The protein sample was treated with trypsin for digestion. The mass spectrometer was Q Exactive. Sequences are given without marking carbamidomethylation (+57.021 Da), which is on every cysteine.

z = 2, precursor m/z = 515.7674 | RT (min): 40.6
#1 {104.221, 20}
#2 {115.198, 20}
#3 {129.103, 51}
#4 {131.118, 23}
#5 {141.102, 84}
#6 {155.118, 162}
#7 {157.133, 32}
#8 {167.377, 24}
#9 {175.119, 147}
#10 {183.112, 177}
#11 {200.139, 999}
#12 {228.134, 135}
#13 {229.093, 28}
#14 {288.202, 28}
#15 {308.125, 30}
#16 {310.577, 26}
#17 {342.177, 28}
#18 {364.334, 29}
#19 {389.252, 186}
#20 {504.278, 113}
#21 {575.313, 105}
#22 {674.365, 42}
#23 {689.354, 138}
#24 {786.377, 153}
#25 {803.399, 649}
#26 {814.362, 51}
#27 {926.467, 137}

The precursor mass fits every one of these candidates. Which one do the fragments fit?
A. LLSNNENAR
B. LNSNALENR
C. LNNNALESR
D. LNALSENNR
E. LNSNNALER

C fits best. Compare the matched b and y ions: 1 for A, 3 for B, 7 for C, 3 for D and 3 for E.

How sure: very high
Assignments: a2 200.139, y7 803.399, y7-NH3 786.377, y1 175.119, y6 689.354, b2 228.134, y4 504.278, y5 575.313, b3 342.177, internal NN 229.093